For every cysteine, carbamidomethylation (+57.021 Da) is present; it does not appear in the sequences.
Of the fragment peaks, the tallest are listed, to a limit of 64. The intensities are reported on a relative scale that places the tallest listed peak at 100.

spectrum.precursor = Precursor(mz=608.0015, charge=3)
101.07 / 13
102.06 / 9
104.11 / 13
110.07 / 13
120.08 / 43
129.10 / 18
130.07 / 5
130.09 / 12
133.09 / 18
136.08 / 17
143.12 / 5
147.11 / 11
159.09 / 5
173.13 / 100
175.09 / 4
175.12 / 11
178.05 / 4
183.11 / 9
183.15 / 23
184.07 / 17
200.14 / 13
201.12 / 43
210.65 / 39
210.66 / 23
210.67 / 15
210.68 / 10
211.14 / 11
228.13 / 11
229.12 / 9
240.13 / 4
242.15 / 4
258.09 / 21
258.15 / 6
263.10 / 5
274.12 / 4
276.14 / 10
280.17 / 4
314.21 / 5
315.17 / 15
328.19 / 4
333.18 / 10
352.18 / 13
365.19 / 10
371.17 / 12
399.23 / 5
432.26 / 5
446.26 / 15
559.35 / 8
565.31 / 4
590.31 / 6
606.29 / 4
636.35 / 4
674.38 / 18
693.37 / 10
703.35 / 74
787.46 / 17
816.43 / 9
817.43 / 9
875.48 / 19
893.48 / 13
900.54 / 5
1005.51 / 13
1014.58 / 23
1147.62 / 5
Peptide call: VGHALSAGLSLIPCIGEK (high, 99%)
Calculated mass: 1820.9819 Da; Error: +0.4 ppm; Matched intensity: 33%; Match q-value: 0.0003; Order not shown by the fragments: V1-A4, L5-S6, L9-S10, G16-E17
Assigned peaks: y1 147.11 | y3 333.18 | y4 446.26 | y5 606.29 | y6 703.35 | y6^2 352.18 | y7 816.43 | b4 365.19 | b6 565.31 | b7 636.35 | b8 693.37 | b10 893.48 | y1-NH3 130.09 | y2-H2O 258.15 | y3-H2O 315.17 | b10-H2O 875.48 | a2 129.10 | AGL internal 242.15 | LSL internal 314.21 | IPC internal 371.17 | immonium E 102.06 | immonium H 110.07 | y7+i 817.43

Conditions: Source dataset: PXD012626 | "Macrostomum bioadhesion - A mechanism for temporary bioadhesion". Sample source (organism): Macrostomum lignano. Sample details: strain: DV1; material: tail tissue; extract: deglycosylated. enzyme=trypsin. Instrument: Q Exactive (fragmentation by HCD).